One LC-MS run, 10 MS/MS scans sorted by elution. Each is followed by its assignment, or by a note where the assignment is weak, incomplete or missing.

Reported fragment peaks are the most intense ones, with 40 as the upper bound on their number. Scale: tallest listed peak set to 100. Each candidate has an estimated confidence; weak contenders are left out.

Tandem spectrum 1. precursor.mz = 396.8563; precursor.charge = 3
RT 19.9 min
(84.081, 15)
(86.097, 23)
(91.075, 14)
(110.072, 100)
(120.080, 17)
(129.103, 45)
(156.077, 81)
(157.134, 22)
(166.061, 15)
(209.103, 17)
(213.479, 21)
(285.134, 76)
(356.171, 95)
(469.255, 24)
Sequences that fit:
1. FHALPNDTHH (confidence 90%)
Calculated monoisotopic mass: 1187.5472 Da | Precursor error: -0.1 ppm
Marked peaks: 110.072 [immonium H]; 356.171 [b3]; 156.077 [y1]; 285.134 [b2]; 469.255 [b4]; 86.097 [immonium L/I]; 209.103 [int(HA)]; 120.080 [immonium F]

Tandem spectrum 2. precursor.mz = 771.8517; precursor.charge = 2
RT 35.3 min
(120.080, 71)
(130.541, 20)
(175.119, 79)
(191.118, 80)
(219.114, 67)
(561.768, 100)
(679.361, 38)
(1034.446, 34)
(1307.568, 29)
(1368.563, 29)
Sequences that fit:
1. AFSDANEESGFGRR (confidence 90%)
Calculated monoisotopic mass: 1541.6859 Da | Precursor error: +1.9 ppm
Marked peaks: 561.768 [y10^2]; 191.118 [a2]; 175.119 [y1]; 120.080 [immonium F]; 219.114 [b2]; 679.361 [y6]; 1034.446 [y9-NH3]; 1368.563 [b13]; 1307.568 [y12-NH3]

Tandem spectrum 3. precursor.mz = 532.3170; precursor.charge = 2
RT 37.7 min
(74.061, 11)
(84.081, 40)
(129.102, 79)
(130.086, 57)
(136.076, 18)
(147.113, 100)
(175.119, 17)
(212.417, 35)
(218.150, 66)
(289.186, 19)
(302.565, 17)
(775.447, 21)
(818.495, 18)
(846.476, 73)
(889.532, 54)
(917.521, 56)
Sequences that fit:
1. RLFLGSTAAK (confidence 90%)
Calculated monoisotopic mass: 1062.6186 Da | Precursor error: +0.8 ppm
Marked peaks: 147.113 [y1]; 129.102 [y1-H2O]; 846.476 [b8]; 218.150 [y2]; 130.086 [y1-NH3]; 917.521 [b9]; 84.081 [immonium K-NH3]; 775.447 [b7]; 289.186 [y3]; 74.061 [immonium T]

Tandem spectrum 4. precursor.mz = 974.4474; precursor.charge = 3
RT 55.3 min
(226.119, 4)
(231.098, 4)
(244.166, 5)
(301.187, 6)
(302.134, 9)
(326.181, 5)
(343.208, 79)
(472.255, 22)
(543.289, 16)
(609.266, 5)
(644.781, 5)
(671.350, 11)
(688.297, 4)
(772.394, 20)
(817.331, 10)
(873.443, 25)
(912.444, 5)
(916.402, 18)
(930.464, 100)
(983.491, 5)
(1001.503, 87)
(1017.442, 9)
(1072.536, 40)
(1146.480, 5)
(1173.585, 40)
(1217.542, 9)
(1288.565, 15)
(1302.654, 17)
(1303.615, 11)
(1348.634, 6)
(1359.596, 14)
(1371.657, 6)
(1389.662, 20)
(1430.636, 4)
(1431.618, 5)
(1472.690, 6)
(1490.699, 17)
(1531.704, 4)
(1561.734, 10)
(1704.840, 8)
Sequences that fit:
1. SDNKENEVTEAAAATSETAAGTTQAEPAR selected as M+1 (confidence 90%)
Calculated monoisotopic mass: 2919.3330 Da
Marked peaks: 930.464 [y9]; 1001.503 [y10]; 343.208 [y3]; 1072.536 [y11]; 1173.585 [y12]; 873.443 [y8]; 472.255 [y4]; 1389.662 [y14]; 772.394 [y7]; 916.402 [b8]; 1490.699 [y15]; 543.289 [y5]; 1288.565 [b12]; 1359.596 [b13]; 671.350 [y6]; 817.331 [b7]; 1561.734 [y16]; 1017.442 [b9]; 302.134 [int(TEA)]; 1217.542 [b11]; 1472.690 [y15-H2O]; 1371.657 [y14-H2O]; 983.491 [y10-H2O]; 912.444 [y9-H2O]; 644.781 [b12^2]; 1146.480 [b10]; 609.266 [b11^2]; 326.181 [y3-NH3]; 231.098 [int(TE)]; 1531.704 [b15]; 1430.636 [b14]; 688.297 [b6]

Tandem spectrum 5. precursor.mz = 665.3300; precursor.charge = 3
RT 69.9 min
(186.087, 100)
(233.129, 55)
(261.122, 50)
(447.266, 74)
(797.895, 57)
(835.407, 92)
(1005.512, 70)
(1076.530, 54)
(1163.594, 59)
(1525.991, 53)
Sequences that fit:
1. ANNTPYGLSAGIWSDKGSR (confidence 90%)
Calculated monoisotopic mass: 1992.9654 Da | Precursor error: +1.4 ppm
Marked peaks: 186.087 [b2]; 835.407 [y7]; 447.266 [y4]; 1005.512 [y9]; 1163.594 [y11]; 233.129 [int(PY-CO)]; 261.122 [int(PY)]

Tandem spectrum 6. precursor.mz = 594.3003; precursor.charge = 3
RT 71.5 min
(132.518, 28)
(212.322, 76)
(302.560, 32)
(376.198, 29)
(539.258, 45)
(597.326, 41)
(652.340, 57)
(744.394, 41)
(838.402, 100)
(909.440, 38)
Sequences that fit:
1. HRGFVFQAGEIYGGSR (confidence 90%)
Calculated monoisotopic mass: 1779.8805 Da | Precursor error: -0.8 ppm
Marked peaks: 838.402 [y8]; 652.340 [y6]; 539.258 [y5]; 744.394 [b6]; 597.326 [b5]; 909.440 [y9]; 376.198 [y4]

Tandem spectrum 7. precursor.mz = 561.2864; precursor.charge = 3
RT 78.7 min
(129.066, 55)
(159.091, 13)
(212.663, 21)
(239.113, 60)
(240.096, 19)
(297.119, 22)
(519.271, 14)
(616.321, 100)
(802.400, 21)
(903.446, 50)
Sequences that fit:
1. EQGLITHTWPSAWR (confidence 90%)
Calculated monoisotopic mass: 1680.8372 Da | Precursor error: +0.1 ppm
Marked peaks: 616.321 [y5]; 239.113 [int(TH)]; 903.446 [y7]; 297.119 [b3-H2O]; 802.400 [y6]; 240.096 [b2-H2O]; 519.271 [y4]; 159.091 [immonium W]

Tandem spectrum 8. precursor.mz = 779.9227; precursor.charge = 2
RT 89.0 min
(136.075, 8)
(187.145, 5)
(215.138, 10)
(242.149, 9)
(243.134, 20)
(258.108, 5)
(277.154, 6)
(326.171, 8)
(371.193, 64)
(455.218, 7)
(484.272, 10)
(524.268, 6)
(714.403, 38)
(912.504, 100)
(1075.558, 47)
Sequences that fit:
1. LEQLYPTPIDELK (confidence 90%)
Calculated monoisotopic mass: 1557.8290 Da | Precursor error: +1.2 ppm
Marked peaks: 912.504 [y8]; 371.193 [b3]; 1075.558 [y9]; 714.403 [y6]; 243.134 [b2]; 215.138 [a2]; 484.272 [b4]; 242.149 [int(QL)]; 326.171 [int(PID)]; 136.075 [immonium Y]; 524.268 [int(PTPID)]; 277.154 [int(LY)]; 258.108 [int(EQ)]

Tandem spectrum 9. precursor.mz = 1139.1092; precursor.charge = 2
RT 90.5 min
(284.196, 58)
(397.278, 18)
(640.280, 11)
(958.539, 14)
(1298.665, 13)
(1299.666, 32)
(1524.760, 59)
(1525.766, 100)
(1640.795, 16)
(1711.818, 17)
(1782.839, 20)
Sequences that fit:
1. LAVLVAADPEPQDQVVEVAGTR (confidence 60%)
Marked peaks: 1525.766 [y14 iso1]; 1524.760 [y14]; 284.196 [b3]; 397.278 [b4]; 1298.665 [y12]

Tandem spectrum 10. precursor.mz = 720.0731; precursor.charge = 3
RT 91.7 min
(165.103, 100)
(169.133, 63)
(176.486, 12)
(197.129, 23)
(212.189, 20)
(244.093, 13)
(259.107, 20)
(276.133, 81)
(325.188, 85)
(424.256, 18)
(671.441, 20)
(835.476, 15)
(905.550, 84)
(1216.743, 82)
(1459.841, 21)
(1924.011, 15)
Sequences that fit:
1. FQPVQVNEPTLPHAINILK (confidence 90%)
Calculated monoisotopic mass: 2157.1946 Da | Precursor error: +1.3 ppm
Marked peaks: 325.188 [int(QPV)]; 905.550 [y8]; 1216.743 [y11]; 276.133 [b2]; 169.133 [int(PV-CO)]; 197.129 [int(PV)]; 1459.841 [y13]; 671.441 [y6]; 259.107 [b2-NH3]; 424.256 [int(PVQV)]; 835.476 [y15-NH3^2]; 244.093 [int(NE)]

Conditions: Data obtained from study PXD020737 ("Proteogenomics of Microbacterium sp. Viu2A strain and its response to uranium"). This sample is of Microbacterium sp. origin. Shotgun proteomics of the bacterium Microbacterium sp. Viu2A exposed to 10 µM uranyl nitrate versus an unexposed control. Cells were sampled 30 min, 4 h and 24 h after exposure, and proteins were identified against a database derived from the strain's complete genome. Conditions of this sample: strain: Viu2A. Enzymatic digestion was performed using trypsin. Instrument used: Q Exactive HF.